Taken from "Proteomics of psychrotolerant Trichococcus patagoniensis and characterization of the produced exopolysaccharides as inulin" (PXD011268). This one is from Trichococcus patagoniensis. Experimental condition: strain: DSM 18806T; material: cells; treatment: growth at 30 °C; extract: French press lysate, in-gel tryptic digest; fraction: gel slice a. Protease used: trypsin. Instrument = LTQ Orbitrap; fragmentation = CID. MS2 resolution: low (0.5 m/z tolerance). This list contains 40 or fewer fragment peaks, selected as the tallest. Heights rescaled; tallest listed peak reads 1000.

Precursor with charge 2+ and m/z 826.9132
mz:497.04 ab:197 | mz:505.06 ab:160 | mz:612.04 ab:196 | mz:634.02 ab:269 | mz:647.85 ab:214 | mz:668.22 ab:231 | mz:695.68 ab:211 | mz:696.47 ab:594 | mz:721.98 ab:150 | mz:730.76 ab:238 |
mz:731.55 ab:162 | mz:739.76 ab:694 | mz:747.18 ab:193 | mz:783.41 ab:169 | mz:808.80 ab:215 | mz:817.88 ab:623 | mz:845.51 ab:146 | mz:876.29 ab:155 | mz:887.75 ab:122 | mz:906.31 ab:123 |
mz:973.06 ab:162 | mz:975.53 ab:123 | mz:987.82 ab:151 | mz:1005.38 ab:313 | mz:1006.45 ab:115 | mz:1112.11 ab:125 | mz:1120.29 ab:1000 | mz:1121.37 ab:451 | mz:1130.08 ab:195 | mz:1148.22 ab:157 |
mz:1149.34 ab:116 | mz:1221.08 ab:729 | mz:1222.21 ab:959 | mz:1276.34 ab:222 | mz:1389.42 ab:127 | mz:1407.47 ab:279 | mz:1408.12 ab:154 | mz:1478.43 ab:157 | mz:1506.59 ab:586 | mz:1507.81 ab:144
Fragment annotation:
  505.06 y4
  634.02 y5
  747.18 y6
  876.29 y7
  1005.38 y8
  1120.29 y9
  696.47 y12(2+)
  1478.43 y13
  739.76 y13(2+)
  783.41 y14(2+)
  647.85 b7
  906.31 b9
  1148.22 b11
  1276.34 b12
  1407.47 b13
  1506.59 b14
  730.76 y13-18(2+)
  1389.42 b13-18
  817.88 precursor-18(2+)
  1006.45 y8 M+1
  1121.37 y9 M+1
  1149.34 b11 M+1
Interpretation: SSSGLTDEEIEKMVK
Probability: 99%
Other candidates: n/a
Mass error: +8.7 ppm
Protein match: Chaperone protein DnaK (dnaK, A0A2T5ILN3)
Position in protein: 474-488
Order not fixed by the main ion series: G4-T6